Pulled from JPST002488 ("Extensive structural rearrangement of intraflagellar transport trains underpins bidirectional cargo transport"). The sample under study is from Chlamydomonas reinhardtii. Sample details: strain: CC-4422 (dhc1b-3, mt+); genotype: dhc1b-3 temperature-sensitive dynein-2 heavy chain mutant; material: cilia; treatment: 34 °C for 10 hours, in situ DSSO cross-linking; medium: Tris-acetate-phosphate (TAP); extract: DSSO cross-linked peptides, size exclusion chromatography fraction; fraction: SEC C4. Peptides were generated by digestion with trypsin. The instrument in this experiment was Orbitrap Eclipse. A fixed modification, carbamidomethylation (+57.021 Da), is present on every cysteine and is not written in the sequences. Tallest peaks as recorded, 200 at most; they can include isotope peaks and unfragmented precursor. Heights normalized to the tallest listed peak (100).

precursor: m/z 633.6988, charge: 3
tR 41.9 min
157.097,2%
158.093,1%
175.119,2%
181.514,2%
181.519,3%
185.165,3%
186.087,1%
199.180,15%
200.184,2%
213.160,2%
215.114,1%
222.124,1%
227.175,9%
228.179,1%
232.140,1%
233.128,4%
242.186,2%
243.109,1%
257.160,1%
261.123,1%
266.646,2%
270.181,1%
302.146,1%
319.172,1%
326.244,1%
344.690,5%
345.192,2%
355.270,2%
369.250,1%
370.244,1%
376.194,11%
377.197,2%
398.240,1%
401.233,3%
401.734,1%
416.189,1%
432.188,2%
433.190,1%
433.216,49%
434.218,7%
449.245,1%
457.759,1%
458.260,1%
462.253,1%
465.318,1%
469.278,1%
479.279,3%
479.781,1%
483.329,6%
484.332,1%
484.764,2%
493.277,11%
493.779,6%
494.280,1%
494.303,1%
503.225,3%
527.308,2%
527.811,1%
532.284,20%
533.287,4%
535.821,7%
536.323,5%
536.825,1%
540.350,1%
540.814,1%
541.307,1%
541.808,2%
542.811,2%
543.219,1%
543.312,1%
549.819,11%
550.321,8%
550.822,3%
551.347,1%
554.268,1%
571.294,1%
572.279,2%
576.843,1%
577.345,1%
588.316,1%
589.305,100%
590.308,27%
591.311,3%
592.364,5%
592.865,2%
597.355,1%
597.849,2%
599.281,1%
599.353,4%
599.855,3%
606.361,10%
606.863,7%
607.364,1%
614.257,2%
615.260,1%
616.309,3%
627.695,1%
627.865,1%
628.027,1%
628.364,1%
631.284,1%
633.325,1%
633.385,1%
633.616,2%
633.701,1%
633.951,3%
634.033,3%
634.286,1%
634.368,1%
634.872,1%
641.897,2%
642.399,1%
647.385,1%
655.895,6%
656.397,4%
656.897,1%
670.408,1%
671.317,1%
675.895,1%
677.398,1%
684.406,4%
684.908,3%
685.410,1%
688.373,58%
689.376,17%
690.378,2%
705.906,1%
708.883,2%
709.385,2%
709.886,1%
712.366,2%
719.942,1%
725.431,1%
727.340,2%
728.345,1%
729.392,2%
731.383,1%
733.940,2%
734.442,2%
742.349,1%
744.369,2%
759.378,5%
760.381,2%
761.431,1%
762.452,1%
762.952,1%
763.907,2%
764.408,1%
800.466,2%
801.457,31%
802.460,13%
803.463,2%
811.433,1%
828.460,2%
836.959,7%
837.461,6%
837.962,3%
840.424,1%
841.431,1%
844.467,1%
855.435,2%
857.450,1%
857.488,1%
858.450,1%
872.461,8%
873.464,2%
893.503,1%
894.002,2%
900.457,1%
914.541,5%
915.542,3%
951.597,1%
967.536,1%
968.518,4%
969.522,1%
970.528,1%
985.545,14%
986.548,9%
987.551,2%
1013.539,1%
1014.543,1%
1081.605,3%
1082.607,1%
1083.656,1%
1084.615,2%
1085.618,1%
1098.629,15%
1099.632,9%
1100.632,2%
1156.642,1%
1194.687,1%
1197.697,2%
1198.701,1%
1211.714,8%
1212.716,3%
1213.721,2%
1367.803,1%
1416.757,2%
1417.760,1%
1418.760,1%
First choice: IIKQPYGNALLVGVGGSGR
Confidence: very high
Molecular formula: C85H143N25O24 | Theoretical neutral mass: 1898.0738 Da | Error: +0.4 ppm | Neutral mass: 1898.075 Da | Residues whose order the peaks leave open: P5-Y6
Fragment matches:
589.31,y7
688.37,y8
433.22,y5
801.46,y9
590.31,y7 isotope
532.28,y6
689.38,y8 isotope
199.18,a2
1098.63,b10
985.55,b9
802.46,y9 isotope
376.19,y4
549.82,b10^2+
493.28,b9^2+
606.36,b11^2+
986.55,b9 isotope
227.18,b2
1099.63,b10 isotope
550.32,b10^2+ isotope
1211.71,b11
836.96,y17^2+
606.86,b11^2+ isotope
434.22,y5 isotope
483.33,b4
837.46,y17^2+ isotope
493.78,b9^2+ isotope
655.90,b12^2+
914.54,y10
344.69,y8^2+
684.41,b13^2+
656.40,b12^2+ isotope
533.29,y6 isotope
233.13,PY-CO internal
968.52,b9-NH3
185.17,LV-CO internal
1212.72,b11 isotope
616.31,PYGNAL internal
837.96,y17^2+ 2nd isotope
550.82,b10^2+ 2nd isotope
503.23,PYGNA internal
1081.61,b10-NH3
684.91,b13^2+ isotope
915.54,y10 isotope
401.23,y9^2+
591.31,y7 2nd isotope
242.19,IK internal
987.55,b9 2nd isotope
708.88,y15^2+
1416.76,y15
484.76,b9-NH3^2+
734.44,b14^2+ isotope
690.38,y8 2nd isotope
733.94,b14^2+
157.10,VG internal
432.19,PYGN internal
175.12,y1
803.46,y9 2nd isotope
355.27,b3
266.65,y6^2+
572.28,y7-NH3
763.91,y16-H2O^2+
1213.72,b11 2nd isotope
200.18,a2 isotope
345.19,y8^2+ isotope
1100.63,b10 2nd isotope
377.20,y4 isotope
709.39,y15^2+ isotope
213.16,LV internal
597.85,b11-NH3^2+
894.00,y18^2+ isotope
800.47,b7
416.19,y5-NH3
1367.80,b13
764.41,y16-H2O^2+ isotope
232.14,y2
261.12,PY internal
607.36,b11^2+ 2nd isotope
1417.76,y15 isotope
1082.61,b10-NH3 isotope
319.17,y3
494.28,b9^2+ 2nd isotope
685.41,b13^2+ 2nd isotope
762.95,b15^2+ isotope
597.36,b11-H2O^2+
257.16,KQ internal
243.11,GNA internal
628.36,prec-NH3^3+ isotope
270.18,LVG internal
571.29,y7-H2O
540.81,b10-H2O^2+
484.33,b4 isotope
401.73,y9^2+ isotope
893.50,y18^2+
457.76,b8^2+
725.43,b6-H2O
1156.64,y13
969.52,b9-NH3 isotope
465.32,b4-H2O
370.24,IKQ internal
647.39,b12-NH3^2+
1418.76,y15 2nd isotope
369.25,LVGV internal
215.11,y2-NH3
628.03,prec-NH3^3+
449.25,b8-NH3^2+
458.26,b8^2+ isotope
1194.69,b11-NH3
541.31,b10-NH3^2+
656.90,b12^2+ 2nd isotope
302.15,y3-NH3
158.09,y1-NH3
709.89,y15^2+ 2nd isotope
675.90,b13-NH3^2+
633.70,prec^3+
228.18,b2 isotope
967.54,b9-H2O
627.70,prec-H2O^3+
186.09,NA internal
326.24,LLV internal
433.19,PYGN internal isotope
762.45,b15^2+